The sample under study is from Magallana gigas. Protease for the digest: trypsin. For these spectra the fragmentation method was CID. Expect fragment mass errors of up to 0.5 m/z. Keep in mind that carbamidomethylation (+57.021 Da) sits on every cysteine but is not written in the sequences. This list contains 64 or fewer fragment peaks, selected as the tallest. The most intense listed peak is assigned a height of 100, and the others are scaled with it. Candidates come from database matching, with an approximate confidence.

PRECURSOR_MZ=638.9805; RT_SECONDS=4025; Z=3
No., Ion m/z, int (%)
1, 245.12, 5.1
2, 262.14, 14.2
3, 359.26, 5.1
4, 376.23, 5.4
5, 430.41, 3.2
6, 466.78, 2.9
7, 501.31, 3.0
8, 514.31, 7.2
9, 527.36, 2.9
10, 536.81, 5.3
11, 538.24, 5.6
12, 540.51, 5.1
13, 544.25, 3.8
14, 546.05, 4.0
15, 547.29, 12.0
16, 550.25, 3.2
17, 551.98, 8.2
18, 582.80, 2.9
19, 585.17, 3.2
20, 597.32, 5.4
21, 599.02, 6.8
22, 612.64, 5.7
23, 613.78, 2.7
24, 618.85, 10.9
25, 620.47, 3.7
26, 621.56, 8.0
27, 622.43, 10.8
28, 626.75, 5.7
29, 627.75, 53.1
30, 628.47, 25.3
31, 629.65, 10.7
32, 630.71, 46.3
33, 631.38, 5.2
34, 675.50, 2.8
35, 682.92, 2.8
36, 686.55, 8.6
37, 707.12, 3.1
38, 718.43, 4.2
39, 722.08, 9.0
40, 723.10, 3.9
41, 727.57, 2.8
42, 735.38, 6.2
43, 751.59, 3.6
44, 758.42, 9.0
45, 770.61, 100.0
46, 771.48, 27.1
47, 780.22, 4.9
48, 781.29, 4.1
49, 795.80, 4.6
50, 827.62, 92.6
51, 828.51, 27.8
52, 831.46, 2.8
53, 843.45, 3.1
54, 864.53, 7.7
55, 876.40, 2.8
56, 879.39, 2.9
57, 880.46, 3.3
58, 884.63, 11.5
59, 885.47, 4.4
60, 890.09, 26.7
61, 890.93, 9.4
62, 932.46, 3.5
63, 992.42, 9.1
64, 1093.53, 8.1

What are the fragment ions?
245.12 → b2-NH3
262.14 → b2
376.23 → b3
514.31 → y4
536.81 → y9^2
544.25 → b5
551.98 → y15^3
628.47 → y5
629.65 → y5 M+1
686.55 → y12^2
722.08 → y13^2
770.61 → y14^2
827.62 → y15^2
843.45 → b8
884.63 → y16^2

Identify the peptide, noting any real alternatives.
- FNNPAIADLSDENRPNK | 0.99

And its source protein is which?
Mitochondria-eating protein (A0A8W8KW81), residues 547 to 563; the same sequence is also encoded elsewhere (other genes: 2).

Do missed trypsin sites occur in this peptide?
No, none.